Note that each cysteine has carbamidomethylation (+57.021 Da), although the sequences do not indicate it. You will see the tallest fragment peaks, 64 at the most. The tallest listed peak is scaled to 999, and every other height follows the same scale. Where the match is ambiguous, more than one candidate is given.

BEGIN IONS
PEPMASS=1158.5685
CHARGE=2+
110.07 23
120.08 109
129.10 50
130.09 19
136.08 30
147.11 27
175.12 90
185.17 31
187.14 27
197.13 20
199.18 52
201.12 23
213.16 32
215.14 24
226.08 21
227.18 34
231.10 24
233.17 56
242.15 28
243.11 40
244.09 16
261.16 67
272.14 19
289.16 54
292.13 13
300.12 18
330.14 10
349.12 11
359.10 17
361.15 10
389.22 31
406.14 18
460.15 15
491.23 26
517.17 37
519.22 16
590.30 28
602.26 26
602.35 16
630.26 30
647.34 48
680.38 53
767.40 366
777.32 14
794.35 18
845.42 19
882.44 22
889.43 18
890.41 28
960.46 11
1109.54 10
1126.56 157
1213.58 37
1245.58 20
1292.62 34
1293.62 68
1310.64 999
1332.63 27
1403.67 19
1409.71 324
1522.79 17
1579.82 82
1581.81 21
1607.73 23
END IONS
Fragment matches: -
Sequence: no confident match
Measured neutral mass: 2315.122 Da

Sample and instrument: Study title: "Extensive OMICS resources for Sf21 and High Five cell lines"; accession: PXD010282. The study covers Spodoptera frugiperda and Trichoplusia ni. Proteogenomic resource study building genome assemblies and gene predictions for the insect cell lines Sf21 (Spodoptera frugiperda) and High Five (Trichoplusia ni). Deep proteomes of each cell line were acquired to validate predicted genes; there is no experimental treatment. The protease used was trypsin. Charge deconvolution was applied to those fragments whose charge was readable.